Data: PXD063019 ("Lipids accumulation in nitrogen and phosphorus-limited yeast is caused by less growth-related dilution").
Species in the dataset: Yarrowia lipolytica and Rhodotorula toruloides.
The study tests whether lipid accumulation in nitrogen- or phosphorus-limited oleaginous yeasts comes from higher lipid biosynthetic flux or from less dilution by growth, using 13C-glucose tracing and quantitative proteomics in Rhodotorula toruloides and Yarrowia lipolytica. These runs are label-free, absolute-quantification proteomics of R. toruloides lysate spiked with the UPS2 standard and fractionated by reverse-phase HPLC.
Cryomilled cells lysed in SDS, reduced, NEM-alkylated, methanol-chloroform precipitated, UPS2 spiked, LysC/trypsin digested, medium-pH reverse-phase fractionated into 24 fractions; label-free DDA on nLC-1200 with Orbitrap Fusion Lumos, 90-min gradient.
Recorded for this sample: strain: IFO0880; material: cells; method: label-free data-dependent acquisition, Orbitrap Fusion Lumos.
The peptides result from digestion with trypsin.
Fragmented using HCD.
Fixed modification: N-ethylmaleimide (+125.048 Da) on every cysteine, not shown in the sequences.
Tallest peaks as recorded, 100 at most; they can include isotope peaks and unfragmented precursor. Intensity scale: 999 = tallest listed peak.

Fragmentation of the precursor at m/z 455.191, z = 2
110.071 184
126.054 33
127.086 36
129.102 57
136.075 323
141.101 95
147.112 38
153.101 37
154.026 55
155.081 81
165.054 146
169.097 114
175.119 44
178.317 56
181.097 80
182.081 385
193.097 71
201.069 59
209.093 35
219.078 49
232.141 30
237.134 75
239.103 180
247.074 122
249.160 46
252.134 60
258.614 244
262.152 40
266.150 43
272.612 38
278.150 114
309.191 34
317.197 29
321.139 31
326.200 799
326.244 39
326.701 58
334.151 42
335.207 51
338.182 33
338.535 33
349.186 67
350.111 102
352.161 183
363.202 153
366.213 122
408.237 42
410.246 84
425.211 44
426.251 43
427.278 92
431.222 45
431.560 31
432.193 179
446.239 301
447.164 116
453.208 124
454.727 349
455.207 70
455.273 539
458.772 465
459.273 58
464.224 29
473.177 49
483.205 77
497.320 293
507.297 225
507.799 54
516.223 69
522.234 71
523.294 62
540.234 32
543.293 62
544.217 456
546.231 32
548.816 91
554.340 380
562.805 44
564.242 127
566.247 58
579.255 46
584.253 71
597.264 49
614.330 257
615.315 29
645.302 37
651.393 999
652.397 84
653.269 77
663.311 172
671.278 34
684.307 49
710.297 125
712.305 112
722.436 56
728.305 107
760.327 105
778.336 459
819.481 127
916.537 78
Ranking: {"MDVHTSGY": "near certain"}
Elemental formula: C38H56N10O14S; Calculated mass: 908.3698 Da; Share of listed intensity explained: 25%; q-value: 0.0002; Neutral mass: 908.367 Da; Peptide ends: one end was not made by the enzyme
Peak identities:
imm H 110.071
imm Y 136.075
y1+ 182.081
a2+ 219.078
y2+ 239.103
b2+ 247.074
int VHT 338.182
int DVH 352.161
int DVHT 453.208
a4+ 455.207
b4+ 483.205
y5-H2O+ 546.231
y5+ 564.242
b5-H2O+ 566.247
b5+ 584.253
y6-H2O+ 645.302
b6-H2O+ 653.269
y6+ 663.311
b6+ 671.278
b7-H2O+ 710.297
b7+ 728.305
y7-H2O+ 760.327
y7+ 778.336